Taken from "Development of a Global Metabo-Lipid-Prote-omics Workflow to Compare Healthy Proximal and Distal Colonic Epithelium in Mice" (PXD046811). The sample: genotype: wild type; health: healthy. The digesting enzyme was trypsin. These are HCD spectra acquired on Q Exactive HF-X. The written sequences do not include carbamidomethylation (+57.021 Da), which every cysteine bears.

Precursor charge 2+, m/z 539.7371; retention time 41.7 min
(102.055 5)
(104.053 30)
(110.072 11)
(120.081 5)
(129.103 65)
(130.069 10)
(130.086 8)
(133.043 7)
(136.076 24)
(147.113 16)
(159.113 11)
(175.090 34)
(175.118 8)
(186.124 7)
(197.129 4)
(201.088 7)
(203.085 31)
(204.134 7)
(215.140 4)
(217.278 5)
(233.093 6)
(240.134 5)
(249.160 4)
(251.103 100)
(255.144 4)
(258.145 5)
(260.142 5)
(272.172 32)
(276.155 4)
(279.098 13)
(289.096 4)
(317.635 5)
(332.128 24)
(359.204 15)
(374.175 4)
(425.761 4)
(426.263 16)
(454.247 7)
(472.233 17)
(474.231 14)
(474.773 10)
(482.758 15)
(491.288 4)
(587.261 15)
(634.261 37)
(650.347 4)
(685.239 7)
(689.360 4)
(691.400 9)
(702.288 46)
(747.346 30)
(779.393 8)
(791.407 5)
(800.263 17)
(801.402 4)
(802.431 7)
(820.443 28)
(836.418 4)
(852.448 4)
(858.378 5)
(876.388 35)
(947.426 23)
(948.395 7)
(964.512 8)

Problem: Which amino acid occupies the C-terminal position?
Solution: Arginine, written R.

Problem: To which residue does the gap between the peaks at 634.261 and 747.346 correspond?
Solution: Taking the difference yields 113.085, in agreement with leucine or isoleucine (L/I), residue mass 113.084.

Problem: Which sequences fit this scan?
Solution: MAELCDSPR (prob. 99%)

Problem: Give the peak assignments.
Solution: 175.118 [y(1)+], 272.172 [y(2)+], 359.204 [y(3)+], 474.231 [y(4)+], 634.261 [y(5)+], 317.635 [y(5)++], 747.346 [y(6)+], 374.175 [y(6)++], 876.388 [y(7)+], 947.426 [y(8)+], 203.085 [b(2)+], 332.128 [b(3)+], 255.144 [y(2)-NH3+], 858.378 [y(7)-H2O+], 175.090 [a(2)+], 102.055 [imm. E], 104.053 [imm. M], 133.043 [imm. C(cam)]

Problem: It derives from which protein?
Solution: Caspase-8 (Casp8, O89110), residues 207 to 215.

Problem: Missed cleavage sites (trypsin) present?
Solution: None.

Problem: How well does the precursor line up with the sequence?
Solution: Taking 539.7364 as the calculated m/z, the error equals +1.2 ppm.

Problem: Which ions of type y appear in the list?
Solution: y1, y2, y3, y4, y5, y6, y7 and y8.